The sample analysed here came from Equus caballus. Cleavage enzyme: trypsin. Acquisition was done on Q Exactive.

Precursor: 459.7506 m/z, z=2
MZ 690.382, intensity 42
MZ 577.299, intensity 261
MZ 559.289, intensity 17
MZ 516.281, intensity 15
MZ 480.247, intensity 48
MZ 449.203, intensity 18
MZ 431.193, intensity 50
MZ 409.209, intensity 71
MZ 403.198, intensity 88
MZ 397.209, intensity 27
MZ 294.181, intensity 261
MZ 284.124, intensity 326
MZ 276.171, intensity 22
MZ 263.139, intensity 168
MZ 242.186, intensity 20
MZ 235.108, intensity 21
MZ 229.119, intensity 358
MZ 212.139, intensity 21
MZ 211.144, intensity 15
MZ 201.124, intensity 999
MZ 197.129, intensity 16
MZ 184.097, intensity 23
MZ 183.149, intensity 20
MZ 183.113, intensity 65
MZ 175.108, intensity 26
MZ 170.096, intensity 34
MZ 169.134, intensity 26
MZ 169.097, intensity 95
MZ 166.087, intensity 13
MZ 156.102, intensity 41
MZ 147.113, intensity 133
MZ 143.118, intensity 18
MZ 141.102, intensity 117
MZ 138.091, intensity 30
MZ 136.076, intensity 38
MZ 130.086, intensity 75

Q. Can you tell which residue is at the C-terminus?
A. Residue: lysine (K).

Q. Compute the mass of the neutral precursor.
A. (m/z − 1.00728) × 2 = 917.487 Da.

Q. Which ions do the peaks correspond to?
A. {"y1 +K": 147.113, "y2 +F": 294.181, "y3 +D": 409.209, "y4 +A": 480.247, "y5 +P": 577.299, "y6 +L": 690.382, "b2 +DL": 229.119, "y1-NH3": 130.086, "y2-H2O": 276.171, "y5-H2O": 559.289, "a2": 201.124, "int(PA-CO)": 141.102, "int(PA)": 169.097, "int(LP-CO)": 183.149, "int(LP)": 211.144, "int(PAD)": 284.124, "int(LPAD)": 397.209, "int(PADF)": 431.193}

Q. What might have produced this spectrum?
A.
1. DLLPADFK | almost certain